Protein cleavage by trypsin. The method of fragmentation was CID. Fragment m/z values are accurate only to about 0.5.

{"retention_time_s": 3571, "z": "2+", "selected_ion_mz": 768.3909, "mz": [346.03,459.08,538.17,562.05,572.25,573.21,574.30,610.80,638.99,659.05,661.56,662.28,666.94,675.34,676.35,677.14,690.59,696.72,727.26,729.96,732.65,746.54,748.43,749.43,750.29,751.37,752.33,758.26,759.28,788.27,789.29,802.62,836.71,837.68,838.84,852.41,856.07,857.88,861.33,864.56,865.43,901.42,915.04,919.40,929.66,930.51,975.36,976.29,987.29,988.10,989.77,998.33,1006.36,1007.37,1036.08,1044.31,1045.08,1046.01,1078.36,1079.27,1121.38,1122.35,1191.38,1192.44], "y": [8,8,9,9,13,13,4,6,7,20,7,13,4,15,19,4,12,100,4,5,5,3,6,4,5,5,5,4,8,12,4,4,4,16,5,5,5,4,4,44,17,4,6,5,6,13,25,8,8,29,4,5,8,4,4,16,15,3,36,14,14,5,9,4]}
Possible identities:
1) AIMVDSMLHTVYR 99%
PTMs: none | Monoisotopic mass: 1534.7636 Da | Share of listed intensity explained: 18% | Backbone bonds with an ion: 8 of 12 | Measured neutral mass: 1534.767 Da | Order taken from the database: A1-I2, T10-R13
Identified fragments: y4+ (538.17); y5+ (675.34); y6+ (788.27); y7+ (919.40); y8+ (1006.36); y9+ (1121.38); y10++ (610.80); y11++ (676.35); b8+ (861.33); b9+ (998.33); y7-H2O+ (901.42); p-H2O++ (759.28); y6+ isotope (789.29); y8+ isotope (1007.37); y9+ isotope (1122.35)